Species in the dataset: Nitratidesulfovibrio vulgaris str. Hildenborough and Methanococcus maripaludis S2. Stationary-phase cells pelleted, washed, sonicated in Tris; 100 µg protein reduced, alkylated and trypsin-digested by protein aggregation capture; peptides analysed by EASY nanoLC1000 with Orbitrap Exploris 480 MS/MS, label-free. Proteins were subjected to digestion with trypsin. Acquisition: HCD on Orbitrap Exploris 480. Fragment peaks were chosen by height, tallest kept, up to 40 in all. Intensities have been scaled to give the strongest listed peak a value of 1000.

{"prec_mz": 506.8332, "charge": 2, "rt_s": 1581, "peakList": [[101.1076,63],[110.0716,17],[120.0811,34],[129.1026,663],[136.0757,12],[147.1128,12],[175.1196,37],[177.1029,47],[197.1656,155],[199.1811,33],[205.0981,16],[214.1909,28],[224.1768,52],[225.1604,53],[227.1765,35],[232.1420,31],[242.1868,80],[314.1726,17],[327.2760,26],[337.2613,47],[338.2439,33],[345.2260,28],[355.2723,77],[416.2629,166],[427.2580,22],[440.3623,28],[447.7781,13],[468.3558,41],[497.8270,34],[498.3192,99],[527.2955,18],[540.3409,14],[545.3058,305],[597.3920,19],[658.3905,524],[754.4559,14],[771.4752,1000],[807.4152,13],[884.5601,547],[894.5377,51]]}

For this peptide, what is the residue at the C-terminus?
Arginine, i.e. R.

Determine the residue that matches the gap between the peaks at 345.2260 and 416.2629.
The gap is 71.0369, which matches alanine (A), residue mass 71.0371.

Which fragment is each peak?
175.1196 is y1 +R; 232.1420 is y2 +G; 345.2260 is y3 +L; 416.2629 is y4 +A; 545.3058 is y5 +E; 658.3905 is y6 +L; 771.4752 is y7 +L; 884.5601 is y8 +L; 242.1868 is b2 +KL; 355.2723 is b3 +L; 468.3558 is b4 +L; 527.2955 is y5-H2O; 754.4559 is y7-NH3; 224.1768 is b2-H2O; 225.1604 is b2-NH3; 337.2613 is b3-H2O; 338.2439 is b3-NH3; 101.1076 is a1; 214.1909 is a2; 327.2760 is a3; 440.3623 is a4; 497.8270 is precursor-H2O++; 498.3192 is precursor-NH3++; 199.1811 is int(LL-CO); 227.1765 is int(LL); 314.1726 is int(LEA); 427.2580 is int(LLEA)

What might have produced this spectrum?
* KLLLEALGR [99%]

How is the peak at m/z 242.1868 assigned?
The annotation at m/z 242.1868 is b2, which stands for the first 2 residues (KL), charge 1+.

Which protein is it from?
Protein GrpE (grpE, Q72DW7, Nitratidesulfovibrio vulgaris), residues 122 to 130.

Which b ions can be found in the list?
b2, b3 and b4.